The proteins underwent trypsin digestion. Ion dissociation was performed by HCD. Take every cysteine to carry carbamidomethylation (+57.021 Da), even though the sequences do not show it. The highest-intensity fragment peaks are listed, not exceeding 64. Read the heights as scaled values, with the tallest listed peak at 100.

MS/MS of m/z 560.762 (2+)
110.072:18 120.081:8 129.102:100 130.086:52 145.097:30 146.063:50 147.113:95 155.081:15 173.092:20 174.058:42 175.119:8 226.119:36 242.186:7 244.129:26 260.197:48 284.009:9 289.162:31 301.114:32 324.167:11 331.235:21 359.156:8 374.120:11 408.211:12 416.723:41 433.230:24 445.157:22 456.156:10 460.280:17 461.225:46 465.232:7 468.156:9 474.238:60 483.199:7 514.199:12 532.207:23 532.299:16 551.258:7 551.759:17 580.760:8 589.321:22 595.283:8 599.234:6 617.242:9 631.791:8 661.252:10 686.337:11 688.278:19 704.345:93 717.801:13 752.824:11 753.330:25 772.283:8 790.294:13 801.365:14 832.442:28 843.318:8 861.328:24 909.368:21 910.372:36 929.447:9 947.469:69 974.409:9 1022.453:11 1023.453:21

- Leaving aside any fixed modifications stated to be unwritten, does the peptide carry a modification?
  Yes, report acetylation on the N-terminus.

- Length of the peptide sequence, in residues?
  Peptide length = 9 residues.

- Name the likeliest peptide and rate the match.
  - [Acetyl]-MDKDEEALK: very high

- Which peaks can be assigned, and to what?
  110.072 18 ?
120.081 8 ?
129.102 100 y1-18
130.086 52 y1-17
145.097 30 ?
146.063 50 a1
147.113 95 y1
155.081 15 ?
173.092 20 ?
174.058 42 b1
175.119 8 ?
226.119 36 ?
242.186 7 y2-18
244.129 26 internal DK
260.197 48 y2
284.009 9 ?
289.162 31 ?
301.114 32 ?
324.167 11 ?
331.235 21 y3
359.156 8 internal DKD
374.120 11 internal DEE
408.211 12 y7-17(2+)
416.723 41 y7(2+)
433.230 24 ?
445.157 22 internal DEEA
456.156 10 ?
460.280 17 y4
461.225 46 ?
465.232 7 y8-18(2+)
468.156 9 ?
474.238 60 y8(2+)
483.199 7 ?
514.199 12 b4-18
532.207 23 b4
532.299 16 ?
551.258 7 ?
551.759 17 prec-18(2+)
580.760 8 ?
589.321 22 y5
595.283 8 ?
599.234 6 ?
617.242 9 ?
631.791 8 ?
661.252 10 b5
686.337 11 y6-18
688.278 19 ?
704.345 93 y6
717.801 13 ?
752.824 11 ?
753.330 25 ?
772.283 8 b6-18
790.294 13 b6
801.365 14 ?
832.442 28 y7
843.318 8 b7-18
861.328 24 b7
909.368 21 ?
910.372 36 ?
929.447 9 y8-18
947.469 69 y8
974.409 9 b8
1022.453 11 ?
1023.453 21 ?

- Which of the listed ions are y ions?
  y1, y2, y3, y4, y5, y6, y7 and y8.